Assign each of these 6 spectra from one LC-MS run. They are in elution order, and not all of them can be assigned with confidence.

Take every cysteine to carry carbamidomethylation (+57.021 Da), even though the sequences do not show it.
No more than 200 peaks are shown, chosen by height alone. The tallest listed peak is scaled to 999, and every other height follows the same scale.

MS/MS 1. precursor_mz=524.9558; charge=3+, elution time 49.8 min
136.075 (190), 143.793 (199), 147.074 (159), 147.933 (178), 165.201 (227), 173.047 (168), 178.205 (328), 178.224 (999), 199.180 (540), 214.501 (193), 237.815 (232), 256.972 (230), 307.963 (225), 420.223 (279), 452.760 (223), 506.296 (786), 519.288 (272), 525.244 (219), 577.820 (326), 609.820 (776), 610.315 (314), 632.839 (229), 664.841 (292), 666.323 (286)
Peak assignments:
420.223: y4
519.288: y5 +V
666.323: y6 +M[Oxidation]
609.820: y10^2
577.820: y10-64^2
664.841: y11-18^2
199.180: a2
Top hit: LLQPK[GG]NVM[Oxidation]VSTGR (prob. 0.90)
Monoisotopic mass: 1571.8454 Da
Share of listed intensity explained: 35%
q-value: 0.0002
Residues the ladder does not order: L1-Q3, P4-V7, S10-R13

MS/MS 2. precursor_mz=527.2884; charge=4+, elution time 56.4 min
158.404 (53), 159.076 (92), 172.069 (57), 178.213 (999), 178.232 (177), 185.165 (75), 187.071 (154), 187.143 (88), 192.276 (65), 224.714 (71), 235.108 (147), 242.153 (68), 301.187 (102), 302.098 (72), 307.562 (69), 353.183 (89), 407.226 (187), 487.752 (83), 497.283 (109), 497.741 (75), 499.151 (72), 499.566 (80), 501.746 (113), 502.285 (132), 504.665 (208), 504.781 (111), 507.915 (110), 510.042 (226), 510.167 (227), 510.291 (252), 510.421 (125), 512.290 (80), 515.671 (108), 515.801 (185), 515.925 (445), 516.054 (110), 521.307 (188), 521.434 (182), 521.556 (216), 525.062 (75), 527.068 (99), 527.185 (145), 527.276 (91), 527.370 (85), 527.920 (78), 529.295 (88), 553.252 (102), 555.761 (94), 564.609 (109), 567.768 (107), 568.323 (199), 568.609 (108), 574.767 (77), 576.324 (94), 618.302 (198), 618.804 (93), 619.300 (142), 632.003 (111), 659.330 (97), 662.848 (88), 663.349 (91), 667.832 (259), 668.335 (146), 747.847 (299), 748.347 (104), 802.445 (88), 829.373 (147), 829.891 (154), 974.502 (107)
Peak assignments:
497.283: y4
568.323: y5 +A
662.848: y12^2
242.153: b2 +QL
353.183: b3-17
663.349: y12^2 iso1
Top hit: QLQLGK[GG]TLEEQGVAHNVK (prob. 0.60); else other (prob. 0.40)

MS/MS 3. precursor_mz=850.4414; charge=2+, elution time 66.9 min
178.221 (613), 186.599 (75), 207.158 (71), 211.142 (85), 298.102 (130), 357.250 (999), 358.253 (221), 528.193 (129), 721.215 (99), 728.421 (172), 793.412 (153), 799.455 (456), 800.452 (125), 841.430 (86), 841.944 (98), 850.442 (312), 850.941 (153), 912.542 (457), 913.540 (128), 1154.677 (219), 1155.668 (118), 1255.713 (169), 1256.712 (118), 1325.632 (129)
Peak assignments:
357.250: y3 +PLK
728.421: y6 +EEI
799.455: y7 +A
912.542: y8 +L
1154.677: y9 +K[GG]
1255.713: y10 +T
298.102: b3-18
528.193: b5-18
1325.632: b11-18
841.430: precursor-18^2
850.442: precursor^2
211.142: internal IP
358.253: y3 iso1
800.452: y7 iso1
850.941: precursor^2 iso1
913.540: y8 iso1
1256.712: y10 iso1
Top hit: EADETK[GG]LAEEIPLK (prob. 0.90)
Monoisotopic mass: 1698.8676 Da
Share of listed intensity explained: 77%
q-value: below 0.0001
Protein's organism: Homo sapiens
Residues the ladder does not order: E1-E4, E9-I11, P12-K14

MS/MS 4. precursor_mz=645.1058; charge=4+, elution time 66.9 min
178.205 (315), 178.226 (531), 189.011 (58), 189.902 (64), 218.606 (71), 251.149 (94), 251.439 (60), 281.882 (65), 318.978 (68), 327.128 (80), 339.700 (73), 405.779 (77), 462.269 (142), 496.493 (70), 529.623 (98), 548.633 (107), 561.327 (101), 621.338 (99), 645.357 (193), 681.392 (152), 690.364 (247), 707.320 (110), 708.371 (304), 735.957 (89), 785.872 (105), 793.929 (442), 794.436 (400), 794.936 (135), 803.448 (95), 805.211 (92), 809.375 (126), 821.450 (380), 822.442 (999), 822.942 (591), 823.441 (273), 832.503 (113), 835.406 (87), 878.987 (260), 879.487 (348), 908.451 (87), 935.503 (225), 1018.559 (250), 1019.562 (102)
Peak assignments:
832.503: y6
1018.559: y8 +GE
793.929: y13^2
529.623: y13^3
822.442: y14^2 +G
548.633: y14^3
878.987: y15^2 +I
251.149: b2 +HL
621.338: b6
708.371: b7 +S
821.450: b8 +L
690.364: b7-18
803.448: b8-18
794.436: y13^2 iso1
794.936: y13^2 iso2
822.942: y14^2 iso1
823.441: y14^2 iso2
879.487: y15^2 iso1
1019.562: y8 iso1
Top hit: HLVGVDSLIGPETQIGEK[GG]SSIKR (prob. 0.50); else HLVGVDSLIGPETQIGEKSSIK[GG]R (prob. 0.40)
Localization is not certain.
Protein's organism: Homo sapiens

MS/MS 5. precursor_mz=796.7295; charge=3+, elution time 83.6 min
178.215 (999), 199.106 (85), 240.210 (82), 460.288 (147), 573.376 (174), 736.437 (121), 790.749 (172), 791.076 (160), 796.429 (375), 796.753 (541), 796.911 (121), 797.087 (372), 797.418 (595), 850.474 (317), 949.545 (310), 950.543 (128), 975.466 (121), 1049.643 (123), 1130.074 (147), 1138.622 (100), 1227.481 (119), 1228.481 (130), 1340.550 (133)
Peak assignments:
460.288: y3 +AK[GG]K
573.376: y4 +I
736.437: y5 +Y
850.474: y6 +N
949.545: y7 +V
1227.481: b11
1340.550: b12 +L
950.543: y7 iso1
1228.481: b11 iso1
Top hit: FGNAFTEEDSELVVNYIAK[GG]K (prob. 0.90)
Monoisotopic mass: 2387.1645 Da
Share of listed intensity explained: 28%
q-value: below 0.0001
Protein's organism: Homo sapiens
Residues the ladder does not order: F1-E11, A18-K20

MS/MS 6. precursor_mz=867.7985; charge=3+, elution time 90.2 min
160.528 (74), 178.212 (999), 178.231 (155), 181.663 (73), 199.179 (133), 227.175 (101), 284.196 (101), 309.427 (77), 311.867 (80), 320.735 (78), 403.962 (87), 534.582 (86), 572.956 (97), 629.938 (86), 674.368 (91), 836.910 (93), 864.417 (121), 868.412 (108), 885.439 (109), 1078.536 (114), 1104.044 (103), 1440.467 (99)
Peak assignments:
864.417: y7
1078.536: y9 +TI
227.175: b2 +IL
284.196: b3 +G
199.179: a2
Top hit: ILGLAIESQDAGIK[GG]TITMLDEQK (prob. 0.60); else other (prob. 0.40)

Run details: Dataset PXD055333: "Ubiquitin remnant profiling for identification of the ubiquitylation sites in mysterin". Source organism: Homo sapiens. Experimental condition: strain: HEK293T; material: cells; extract: K-ε-GG ubiquitin remnant peptide enrichment. Cleaved with trypsin. Acquired on Orbitrap Fusion Lumos with HCD.